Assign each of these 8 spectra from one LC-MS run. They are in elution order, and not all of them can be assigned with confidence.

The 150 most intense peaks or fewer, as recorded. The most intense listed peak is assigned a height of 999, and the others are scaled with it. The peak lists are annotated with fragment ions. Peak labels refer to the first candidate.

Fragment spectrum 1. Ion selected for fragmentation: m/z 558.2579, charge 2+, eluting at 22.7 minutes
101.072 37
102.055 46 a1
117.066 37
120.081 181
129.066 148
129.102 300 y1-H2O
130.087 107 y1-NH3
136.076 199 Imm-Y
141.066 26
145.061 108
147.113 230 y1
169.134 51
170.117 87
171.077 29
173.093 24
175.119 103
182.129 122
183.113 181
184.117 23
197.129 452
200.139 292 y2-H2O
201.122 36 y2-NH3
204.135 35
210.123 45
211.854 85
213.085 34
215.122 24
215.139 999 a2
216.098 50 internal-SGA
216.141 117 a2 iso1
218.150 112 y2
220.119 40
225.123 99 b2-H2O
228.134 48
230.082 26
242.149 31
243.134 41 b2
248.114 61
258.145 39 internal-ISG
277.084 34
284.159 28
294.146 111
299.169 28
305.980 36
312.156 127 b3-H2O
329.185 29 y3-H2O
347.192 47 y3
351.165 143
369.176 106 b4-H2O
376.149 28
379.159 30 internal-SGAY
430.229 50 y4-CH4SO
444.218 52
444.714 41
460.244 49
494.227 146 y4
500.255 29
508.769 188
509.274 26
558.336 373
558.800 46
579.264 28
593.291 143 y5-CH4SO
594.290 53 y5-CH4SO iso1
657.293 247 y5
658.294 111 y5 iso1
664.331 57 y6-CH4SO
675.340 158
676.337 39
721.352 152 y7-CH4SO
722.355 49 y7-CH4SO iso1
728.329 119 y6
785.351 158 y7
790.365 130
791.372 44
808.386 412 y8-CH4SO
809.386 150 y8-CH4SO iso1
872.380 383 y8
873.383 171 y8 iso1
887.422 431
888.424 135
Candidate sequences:
  EISGAYM(+15.99)EAK isolated at M+1	secure
Chemical formula: C47H75N11O18S

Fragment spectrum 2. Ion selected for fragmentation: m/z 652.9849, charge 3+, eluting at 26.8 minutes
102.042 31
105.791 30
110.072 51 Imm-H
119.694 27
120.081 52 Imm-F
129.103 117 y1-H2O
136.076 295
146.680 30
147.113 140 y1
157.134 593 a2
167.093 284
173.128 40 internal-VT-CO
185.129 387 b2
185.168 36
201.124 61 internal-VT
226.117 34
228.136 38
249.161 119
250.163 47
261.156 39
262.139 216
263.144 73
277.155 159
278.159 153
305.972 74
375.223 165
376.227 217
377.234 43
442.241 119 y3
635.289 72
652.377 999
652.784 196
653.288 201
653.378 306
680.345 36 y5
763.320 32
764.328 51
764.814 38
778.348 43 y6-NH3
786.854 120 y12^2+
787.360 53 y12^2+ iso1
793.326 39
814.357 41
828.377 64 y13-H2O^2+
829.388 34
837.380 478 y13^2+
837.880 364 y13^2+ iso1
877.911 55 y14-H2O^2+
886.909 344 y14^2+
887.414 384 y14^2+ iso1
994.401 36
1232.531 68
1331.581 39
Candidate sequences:
  ALVTSEEFREDTHH(+57.02)TK	uncertain

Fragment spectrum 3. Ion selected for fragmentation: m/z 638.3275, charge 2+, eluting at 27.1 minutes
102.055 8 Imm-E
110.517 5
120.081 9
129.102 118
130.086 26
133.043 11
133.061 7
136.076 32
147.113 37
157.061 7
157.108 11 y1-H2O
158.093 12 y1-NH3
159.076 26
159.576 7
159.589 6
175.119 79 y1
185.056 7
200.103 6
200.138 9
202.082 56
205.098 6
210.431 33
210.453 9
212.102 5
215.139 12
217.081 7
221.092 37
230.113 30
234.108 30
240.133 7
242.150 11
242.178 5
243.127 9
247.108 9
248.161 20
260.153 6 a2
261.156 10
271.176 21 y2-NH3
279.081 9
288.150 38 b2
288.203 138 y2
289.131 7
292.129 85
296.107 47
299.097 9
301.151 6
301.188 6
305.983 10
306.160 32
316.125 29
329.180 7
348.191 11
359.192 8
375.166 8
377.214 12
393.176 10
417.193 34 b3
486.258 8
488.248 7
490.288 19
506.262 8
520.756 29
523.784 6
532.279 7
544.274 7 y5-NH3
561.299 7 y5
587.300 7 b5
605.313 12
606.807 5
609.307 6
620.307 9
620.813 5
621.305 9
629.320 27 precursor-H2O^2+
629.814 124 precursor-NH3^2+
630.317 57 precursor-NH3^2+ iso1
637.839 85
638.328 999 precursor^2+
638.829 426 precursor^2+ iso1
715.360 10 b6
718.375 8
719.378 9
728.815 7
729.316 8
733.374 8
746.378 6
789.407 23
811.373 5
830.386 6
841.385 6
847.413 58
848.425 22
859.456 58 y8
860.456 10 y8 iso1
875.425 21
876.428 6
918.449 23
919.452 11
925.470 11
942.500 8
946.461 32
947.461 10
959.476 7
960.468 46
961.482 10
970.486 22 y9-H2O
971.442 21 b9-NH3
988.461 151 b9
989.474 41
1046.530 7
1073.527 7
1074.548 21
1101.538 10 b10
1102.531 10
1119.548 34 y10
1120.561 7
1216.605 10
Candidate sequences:
  RMQ(+0.98)GLQGSEIR	secure
Chemical formula: C51H90N18O18S; Precursor mass error: +0.3 ppm

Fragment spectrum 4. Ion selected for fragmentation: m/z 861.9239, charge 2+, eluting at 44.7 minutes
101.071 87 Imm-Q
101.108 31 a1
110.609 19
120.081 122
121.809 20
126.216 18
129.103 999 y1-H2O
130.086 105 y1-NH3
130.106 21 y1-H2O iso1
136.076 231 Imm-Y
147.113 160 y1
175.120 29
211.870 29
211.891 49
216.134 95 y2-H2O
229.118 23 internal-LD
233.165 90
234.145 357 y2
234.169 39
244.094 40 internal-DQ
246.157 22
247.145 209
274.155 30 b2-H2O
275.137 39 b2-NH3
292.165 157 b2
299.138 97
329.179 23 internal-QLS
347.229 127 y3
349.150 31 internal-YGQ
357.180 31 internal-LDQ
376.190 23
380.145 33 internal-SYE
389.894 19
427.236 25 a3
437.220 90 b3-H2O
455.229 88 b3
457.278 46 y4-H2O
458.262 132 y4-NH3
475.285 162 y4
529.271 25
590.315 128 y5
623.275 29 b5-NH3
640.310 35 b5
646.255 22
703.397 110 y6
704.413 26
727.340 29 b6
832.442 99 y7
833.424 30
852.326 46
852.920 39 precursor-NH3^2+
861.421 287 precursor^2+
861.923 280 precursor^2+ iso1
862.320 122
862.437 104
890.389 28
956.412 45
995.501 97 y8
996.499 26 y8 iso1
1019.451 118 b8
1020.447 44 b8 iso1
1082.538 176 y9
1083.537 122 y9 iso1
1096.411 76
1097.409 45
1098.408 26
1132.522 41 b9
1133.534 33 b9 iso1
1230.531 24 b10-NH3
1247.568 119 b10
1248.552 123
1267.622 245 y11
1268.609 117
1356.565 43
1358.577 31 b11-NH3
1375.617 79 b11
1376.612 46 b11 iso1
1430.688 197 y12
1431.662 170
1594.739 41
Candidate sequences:
  KYYGQSYELDQLSK isolated at M+1	secure
Chemical formula: C78H116N18O26

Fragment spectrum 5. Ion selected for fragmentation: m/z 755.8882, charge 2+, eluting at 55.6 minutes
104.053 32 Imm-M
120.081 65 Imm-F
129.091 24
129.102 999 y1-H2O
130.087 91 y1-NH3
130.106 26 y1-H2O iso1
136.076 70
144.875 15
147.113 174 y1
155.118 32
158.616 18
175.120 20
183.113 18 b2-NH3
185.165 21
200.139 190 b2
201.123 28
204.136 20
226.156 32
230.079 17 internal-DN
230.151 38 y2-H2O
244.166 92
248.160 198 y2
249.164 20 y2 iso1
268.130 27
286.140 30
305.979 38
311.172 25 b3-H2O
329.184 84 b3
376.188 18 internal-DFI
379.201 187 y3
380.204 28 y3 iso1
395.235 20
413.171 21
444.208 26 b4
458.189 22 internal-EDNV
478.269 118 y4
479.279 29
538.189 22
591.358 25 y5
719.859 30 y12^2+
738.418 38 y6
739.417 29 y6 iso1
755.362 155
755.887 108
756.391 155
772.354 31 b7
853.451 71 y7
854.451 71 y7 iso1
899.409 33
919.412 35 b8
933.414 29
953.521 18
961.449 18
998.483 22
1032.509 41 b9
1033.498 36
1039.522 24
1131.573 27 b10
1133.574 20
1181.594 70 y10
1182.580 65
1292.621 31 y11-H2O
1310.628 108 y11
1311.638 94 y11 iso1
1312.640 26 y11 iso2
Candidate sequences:
  AKEDNVDFIVMTK isolated at M+1	secure
Chemical formula: C66H108N16O22S

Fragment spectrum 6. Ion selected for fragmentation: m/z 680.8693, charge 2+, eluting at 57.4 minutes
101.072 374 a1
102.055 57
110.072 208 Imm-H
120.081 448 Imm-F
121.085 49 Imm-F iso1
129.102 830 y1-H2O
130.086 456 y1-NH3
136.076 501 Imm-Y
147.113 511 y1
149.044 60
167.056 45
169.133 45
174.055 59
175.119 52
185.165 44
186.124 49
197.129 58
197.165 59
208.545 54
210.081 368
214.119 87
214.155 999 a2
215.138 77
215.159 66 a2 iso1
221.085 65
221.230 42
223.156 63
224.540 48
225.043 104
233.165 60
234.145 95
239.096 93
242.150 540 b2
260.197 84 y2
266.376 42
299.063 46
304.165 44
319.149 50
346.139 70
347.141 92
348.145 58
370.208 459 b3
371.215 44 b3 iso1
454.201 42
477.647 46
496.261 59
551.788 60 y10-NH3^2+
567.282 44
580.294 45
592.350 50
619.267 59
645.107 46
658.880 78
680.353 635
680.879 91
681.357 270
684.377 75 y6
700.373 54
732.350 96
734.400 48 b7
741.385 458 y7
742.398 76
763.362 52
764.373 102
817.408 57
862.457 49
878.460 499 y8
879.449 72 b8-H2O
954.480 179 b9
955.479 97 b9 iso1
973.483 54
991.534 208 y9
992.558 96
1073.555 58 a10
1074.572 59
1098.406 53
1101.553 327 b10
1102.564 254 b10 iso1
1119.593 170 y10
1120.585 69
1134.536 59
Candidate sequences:
  (+57.02)-ALQLHGGYGFIK	favoured

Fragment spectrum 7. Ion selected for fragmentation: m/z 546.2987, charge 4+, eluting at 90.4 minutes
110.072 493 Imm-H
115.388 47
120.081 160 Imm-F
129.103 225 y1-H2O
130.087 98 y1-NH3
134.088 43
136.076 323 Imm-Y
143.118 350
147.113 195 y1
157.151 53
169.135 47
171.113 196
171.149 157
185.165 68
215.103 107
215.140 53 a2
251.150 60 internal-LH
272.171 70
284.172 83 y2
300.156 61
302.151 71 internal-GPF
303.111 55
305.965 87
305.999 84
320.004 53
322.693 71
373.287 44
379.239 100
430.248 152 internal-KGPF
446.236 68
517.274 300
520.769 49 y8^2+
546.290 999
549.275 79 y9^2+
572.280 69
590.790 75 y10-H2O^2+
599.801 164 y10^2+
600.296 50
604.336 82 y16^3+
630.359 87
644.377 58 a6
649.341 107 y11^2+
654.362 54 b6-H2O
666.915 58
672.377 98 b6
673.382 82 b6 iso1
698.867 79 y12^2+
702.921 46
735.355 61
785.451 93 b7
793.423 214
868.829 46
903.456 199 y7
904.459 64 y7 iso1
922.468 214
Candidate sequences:
  IEKGPFIVVTGHDLYDLHK isolated at M+1	secure
Chemical formula: C102H157N25O28

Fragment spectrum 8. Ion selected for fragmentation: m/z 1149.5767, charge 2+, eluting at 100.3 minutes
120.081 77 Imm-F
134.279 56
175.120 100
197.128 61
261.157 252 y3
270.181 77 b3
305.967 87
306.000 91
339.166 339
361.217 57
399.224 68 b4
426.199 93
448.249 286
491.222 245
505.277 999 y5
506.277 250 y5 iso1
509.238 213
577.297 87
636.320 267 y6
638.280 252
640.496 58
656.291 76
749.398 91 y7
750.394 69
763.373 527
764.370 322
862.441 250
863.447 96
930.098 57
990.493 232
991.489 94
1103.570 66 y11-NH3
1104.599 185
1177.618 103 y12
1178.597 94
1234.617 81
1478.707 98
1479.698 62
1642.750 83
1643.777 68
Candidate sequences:
  GLVEMFDNTIGGNTVLMPFGGK isolated at M+1	probable
Chemical formula: C102H161N25O31S2

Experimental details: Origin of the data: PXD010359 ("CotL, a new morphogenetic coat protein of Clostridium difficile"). This sample is of Clostridioides difficile 630 origin. Sample conditions: strain: 630; material: spores; extract: total spore proteins, urea 8 M. Proteins were cut into peptides with trypsin. Recorded with HCD fragmentation (instrument: Q Exactive HF).